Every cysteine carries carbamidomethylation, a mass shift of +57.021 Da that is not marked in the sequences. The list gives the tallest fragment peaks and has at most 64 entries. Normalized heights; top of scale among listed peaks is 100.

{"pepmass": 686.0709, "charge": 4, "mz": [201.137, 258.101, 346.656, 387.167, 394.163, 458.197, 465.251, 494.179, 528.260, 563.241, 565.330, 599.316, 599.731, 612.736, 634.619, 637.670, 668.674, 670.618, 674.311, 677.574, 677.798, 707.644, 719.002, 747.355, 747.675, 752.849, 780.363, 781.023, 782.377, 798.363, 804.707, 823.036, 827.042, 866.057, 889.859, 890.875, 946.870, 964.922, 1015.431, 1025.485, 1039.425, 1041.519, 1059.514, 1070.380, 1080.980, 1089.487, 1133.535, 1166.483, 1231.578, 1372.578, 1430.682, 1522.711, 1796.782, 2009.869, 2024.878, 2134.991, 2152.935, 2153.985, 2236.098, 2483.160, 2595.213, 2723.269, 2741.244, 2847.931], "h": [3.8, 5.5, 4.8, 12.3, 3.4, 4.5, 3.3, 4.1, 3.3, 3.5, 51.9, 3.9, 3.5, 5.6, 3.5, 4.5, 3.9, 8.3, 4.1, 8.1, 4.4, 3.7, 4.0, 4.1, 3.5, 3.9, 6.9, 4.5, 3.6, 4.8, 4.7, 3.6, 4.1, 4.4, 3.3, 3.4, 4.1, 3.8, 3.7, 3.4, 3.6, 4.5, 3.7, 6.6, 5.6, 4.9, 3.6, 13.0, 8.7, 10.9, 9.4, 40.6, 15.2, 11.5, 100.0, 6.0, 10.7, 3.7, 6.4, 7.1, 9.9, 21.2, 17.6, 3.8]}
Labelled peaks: 2024.878 (y16) | 565.330 (y4) | 1522.711 (y12) | 2741.244 (precursor) | 1796.782 (y14) | 387.167 (b3-H2O) | 1231.578 (y9) | 458.197 (b4-H2O) | 1041.519 (b9-H2O) | 752.849 (y12-H2O^2) | 1133.535 (y18^2)
Peptide call: EQFALKPMNCPGHCLMFDHRPR (90%)
Theoretical neutral mass: 2740.2607 Da | Bonds covered: 6 of 21 | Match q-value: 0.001 | From protein: Threonine--tRNA ligase 1, cytoplasmic (Tars1, Q9D0R2) | Residues: 403-424 | Species: Mus musculus | Observed mass: 2740.254 Da | Order not shown by the fragments: E1-A4, L5-K6, P7-M8, N9-C10, P11-H13, C14-D18, H19-R22

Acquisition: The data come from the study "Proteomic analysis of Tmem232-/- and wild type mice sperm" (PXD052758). Origin (species): Mus musculus. Digestion: trypsin. Instrument used: timsTOF Pro. Processing: isotope clusters collapsed and converted to charge 1; other peaks left as measured.